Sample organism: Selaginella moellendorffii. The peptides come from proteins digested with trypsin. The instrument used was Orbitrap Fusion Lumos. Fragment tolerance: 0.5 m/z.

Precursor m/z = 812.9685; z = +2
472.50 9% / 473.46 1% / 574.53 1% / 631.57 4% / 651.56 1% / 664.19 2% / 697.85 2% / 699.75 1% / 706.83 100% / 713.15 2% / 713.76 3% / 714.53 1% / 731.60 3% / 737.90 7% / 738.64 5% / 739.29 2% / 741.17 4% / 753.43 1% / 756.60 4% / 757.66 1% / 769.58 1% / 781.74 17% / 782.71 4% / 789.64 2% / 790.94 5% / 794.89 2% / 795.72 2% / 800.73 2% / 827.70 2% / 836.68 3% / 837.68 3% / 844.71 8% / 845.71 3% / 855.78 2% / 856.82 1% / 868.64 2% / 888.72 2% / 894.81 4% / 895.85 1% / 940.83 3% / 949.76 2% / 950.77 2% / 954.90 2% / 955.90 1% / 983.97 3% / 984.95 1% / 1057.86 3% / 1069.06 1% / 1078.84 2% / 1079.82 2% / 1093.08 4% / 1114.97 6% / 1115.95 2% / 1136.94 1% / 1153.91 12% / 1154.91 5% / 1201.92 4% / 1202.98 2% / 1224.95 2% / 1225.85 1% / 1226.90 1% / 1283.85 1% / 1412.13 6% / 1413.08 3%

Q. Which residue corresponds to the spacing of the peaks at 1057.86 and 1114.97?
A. A difference of 57.11 is observed; it matches glycine (G), residue mass 57.02.

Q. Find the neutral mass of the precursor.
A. It comes to 1623.922 Da, via (m/z − 1.00728) × 2.

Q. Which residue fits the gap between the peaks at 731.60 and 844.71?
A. The match is leucine or isoleucine (L/I): gap 113.11, residue mass 113.08.

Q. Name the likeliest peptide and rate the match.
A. NVPLSGYIPLVPVEK
Conf.: 0.99

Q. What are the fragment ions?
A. 472.50 -> y4, 781.74 -> y7, 894.81 -> y8, 1057.86 -> y9, 1114.97 -> y10, 1201.92 -> y11, 1412.13 -> y13, 706.83 -> y13++, 731.60 -> b7, 844.71 -> b8, 1153.91 -> b11, 473.46 -> y4 13C, 782.71 -> y7 13C, 845.71 -> b8 13C, 895.85 -> y8 13C, 1115.95 -> y10 13C, 1154.91 -> b11 13C, 1202.98 -> y11 13C, 1413.08 -> y13 13C

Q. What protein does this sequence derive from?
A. Small rubber particle protein (SELMODRAFT_450884, D8TCJ9), residues 199 to 213 (not unique: other genes encoding it, 1).

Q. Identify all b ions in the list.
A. b7, b8 and b11.

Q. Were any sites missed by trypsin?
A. None.